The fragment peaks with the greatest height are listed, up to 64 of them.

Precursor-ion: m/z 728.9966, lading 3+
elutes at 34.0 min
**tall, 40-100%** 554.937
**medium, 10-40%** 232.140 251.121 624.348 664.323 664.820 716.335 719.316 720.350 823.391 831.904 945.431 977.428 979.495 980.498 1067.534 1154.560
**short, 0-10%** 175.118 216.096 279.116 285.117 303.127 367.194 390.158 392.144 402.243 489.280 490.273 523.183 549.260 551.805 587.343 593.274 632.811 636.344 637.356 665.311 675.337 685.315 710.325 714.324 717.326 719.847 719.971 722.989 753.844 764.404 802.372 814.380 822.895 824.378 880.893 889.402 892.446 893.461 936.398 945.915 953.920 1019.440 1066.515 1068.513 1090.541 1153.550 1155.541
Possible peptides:
1. MFEDPETTRQMQSTRDGR | 90%
Calculated monoisotopic mass: 2183.9688 Da; Error: -0.4 ppm; Share of listed intensity explained: 31%; Cleavages seen: 6 of 17; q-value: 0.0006; Source protein: Eukaryotic translation initiation factor 3 subunit E (Eif3e, P60229); Position in protein: 94-111; Protein's organism: Mus musculus; Measured neutral mass: 2183.968 Da; Stretches of unproven order: P5-D16
Matched peaks: 175.118 y1, 232.140 y2, 251.121 a2, 279.116 b2, 392.144 internal FED, 523.183 b4, 593.274 y15³⁺, 685.315 y17³⁺, 722.989 prec-H2O³⁺, 802.372 y7-NH3, 822.895 y14-H2O²⁺, 823.391 y14-NH3²⁺, 831.904 y14²⁺, 880.893 y15-NH3²⁺, 889.402 y15²⁺, 945.431 y16-NH3²⁺, 953.920 y16²⁺, 977.428 b16²⁺
Probably mixed in: SSQSSSQQFSGIGR [z=2] - 303.127 b3, 390.158 b4, 402.243 y4, 489.280 y5, 636.344 y6, 764.404 y7, 979.495 y9, 1153.550 y11

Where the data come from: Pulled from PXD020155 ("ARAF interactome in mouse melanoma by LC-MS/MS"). Source species: Mus musculus. Conditions of this sample: strain: NRAS-mutated mouse melanoma cells; material: cultured melanoma cells; medium: HAM F-12 with 10% fetal bovine serum; extract: anti-ARAF immunoprecipitation, on-bead tryptic digest. The digest was prepared with trypsin. Peptides were fragmented with HCD and the spectra were recorded on Q Exactive HF-X.